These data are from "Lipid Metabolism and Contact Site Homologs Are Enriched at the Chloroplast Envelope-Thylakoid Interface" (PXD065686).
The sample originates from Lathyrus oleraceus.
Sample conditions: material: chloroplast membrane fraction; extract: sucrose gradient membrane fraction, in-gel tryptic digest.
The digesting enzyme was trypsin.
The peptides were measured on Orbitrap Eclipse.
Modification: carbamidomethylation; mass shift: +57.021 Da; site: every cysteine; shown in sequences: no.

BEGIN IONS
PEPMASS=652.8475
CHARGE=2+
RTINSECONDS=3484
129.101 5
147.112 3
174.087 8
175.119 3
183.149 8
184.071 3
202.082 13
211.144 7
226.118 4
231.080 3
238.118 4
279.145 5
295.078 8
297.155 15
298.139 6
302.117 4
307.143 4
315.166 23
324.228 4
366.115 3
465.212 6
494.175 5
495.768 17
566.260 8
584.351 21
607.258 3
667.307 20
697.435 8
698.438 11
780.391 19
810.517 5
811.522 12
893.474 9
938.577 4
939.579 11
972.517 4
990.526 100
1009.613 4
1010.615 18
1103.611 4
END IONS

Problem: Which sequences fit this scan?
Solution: NSLPLLTTSACK
Est. probability: 99%

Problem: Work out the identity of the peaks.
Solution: 990.526 = y9; 315.166 = b3; 667.307 = y6; 780.391 = y7; 495.768 = y9++; 297.155 = b3-H2O; 202.082 = b2; 893.474 = y8; 566.260 = y5; 174.087 = a2; 183.149 = int. LP-CO; 211.144 = int. LP; 465.212 = y4; 298.139 = b3-NH3; 129.101 = y1-H2O; 972.517 = y9-H2O; 324.228 = int. LPL; 307.143 = y2; 1103.611 = y10; 184.071 = b2-H2O; 147.112 = y1

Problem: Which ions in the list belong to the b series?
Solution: b2 and b3.

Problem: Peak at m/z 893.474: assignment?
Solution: m/z 893.474 = y8; the last 8 residues (LLTTSACK), charge 1+.